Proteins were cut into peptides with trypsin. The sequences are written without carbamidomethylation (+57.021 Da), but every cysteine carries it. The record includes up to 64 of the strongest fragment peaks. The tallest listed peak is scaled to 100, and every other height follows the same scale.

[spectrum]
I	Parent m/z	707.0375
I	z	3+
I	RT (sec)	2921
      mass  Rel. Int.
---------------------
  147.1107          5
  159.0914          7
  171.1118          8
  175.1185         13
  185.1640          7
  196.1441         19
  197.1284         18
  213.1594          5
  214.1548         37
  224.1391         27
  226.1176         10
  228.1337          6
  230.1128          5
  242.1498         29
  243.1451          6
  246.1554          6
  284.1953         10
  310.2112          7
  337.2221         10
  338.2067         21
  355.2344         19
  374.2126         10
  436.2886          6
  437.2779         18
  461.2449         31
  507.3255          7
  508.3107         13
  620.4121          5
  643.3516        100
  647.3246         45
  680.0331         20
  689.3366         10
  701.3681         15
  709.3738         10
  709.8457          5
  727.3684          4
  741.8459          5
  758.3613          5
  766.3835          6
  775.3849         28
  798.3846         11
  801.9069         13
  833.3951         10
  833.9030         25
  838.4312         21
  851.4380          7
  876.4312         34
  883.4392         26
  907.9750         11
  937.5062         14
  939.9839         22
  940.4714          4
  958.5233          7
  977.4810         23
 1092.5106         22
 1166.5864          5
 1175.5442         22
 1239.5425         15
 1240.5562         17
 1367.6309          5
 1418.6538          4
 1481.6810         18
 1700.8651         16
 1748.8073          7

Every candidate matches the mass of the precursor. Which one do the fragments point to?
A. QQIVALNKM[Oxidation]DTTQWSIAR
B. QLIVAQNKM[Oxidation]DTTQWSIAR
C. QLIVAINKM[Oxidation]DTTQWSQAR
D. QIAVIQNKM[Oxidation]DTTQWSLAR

Answer: C (QLIVAINKM[Oxidation]DTTQWSQAR). Ion types: b and y; matched: 2 for A, 5 for B, 15 for C and 3 for D.

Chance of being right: 0.99
Peak assignments:
175.1185: y1
246.1554: y2
374.2126: y3
461.2449: y4
647.3246: y5
775.3849: y6
876.4312: y7
977.4810: y8
1092.5106: y9
1239.5425: y10
1367.6309: y11
1481.6810: y12
833.3951: y14 2+
242.1498: b2
355.2344: b3
758.3613: y6-NH3
1175.5442: y10-CH4SO
1700.8651: y15-CH4SO
224.1391: b2-H2O
337.2221: b3-H2O
338.2067: b3-NH3
436.2886: b4-H2O
437.2779: b4-NH3
507.3255: b5-H2O
508.3107: b5-NH3
620.4121: b6-H2O
214.1548: a2
701.3681: precursor-NH3 3+
171.1118: int. VA
185.1640: int. IV-CO
213.1594: int. IV
228.1337: int. IN
230.1128: int. TQ
243.1451: int. NK
284.1953: int. IVA
159.0914: imm. W
1240.5562: y10 iso1